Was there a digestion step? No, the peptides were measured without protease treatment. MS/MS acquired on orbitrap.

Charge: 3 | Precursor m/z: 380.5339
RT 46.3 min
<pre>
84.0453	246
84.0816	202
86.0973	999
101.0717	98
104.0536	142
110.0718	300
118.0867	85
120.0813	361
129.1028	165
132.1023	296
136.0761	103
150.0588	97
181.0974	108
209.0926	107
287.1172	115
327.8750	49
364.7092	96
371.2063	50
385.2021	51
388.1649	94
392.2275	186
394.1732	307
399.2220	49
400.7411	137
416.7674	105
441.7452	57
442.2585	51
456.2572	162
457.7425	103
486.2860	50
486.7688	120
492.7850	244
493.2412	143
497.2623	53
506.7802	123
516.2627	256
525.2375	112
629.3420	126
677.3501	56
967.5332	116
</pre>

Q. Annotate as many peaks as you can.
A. 150.06 [y_1], 287.12 [y_2], 388.16 [y_3], 516.26 [y_4], 629.34 [y_5], 364.71 [y_6++], 457.74 [y_8++], 497.26 [y_9-H2O++], 209.09 [b_2-NH3], 394.17 [b_4-H2O], 493.24 [b_5-H2O], 486.77 [b_9-H2O++], 101.07 [a_1], 399.22 [internal ADVI], 84.05 [imm. Q-NH3], 84.08 [imm. K-NH3], 86.10 [imm. L/I], 104.05 [imm. M], 110.07 [imm. H]

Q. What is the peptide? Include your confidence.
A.
#1 QPADVIKTHM, 99%

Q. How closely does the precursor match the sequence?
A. m/z calculated: 380.5341. Resulting error: -0.5 ppm.

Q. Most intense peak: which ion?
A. For m/z 86.0973, the assignment is imm. L/I: the immonium ion of leucine or isoleucine.